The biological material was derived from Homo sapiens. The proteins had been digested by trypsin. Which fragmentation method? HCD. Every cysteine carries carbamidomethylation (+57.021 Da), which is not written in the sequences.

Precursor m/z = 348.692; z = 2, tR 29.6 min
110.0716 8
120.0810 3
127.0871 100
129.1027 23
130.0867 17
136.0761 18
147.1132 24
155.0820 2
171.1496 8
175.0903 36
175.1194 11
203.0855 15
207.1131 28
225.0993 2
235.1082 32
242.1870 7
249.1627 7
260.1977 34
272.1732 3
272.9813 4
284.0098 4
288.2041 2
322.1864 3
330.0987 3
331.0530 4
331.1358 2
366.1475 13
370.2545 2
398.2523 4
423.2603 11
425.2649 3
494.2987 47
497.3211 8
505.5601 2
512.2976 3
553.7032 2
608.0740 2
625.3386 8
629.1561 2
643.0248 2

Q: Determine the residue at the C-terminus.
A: That is lysine (K).

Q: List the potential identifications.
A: AMAYLK (99%)

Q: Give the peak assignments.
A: 494.2987 -> y4 | 175.0903 -> a2 | 260.1977 -> y2 | 235.1082 -> internal AY | 207.1131 -> internal AY-CO | 147.1132 -> y1 | 129.1027 -> y1-H2O | 136.0761 -> imm(Y) | 130.0867 -> y1-NH3 | 203.0855 -> b2 | 366.1475 -> internal MAY | 423.2603 -> y3 | 625.3386 -> y5 | 242.1870 -> y2-H2O

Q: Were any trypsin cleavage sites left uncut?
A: No missed cleavages.

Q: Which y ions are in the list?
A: y1, y2, y3, y4 and y5.

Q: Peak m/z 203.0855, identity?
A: m/z 203.0855 represents b2, namely the first 2 residues (AM), charge 1+.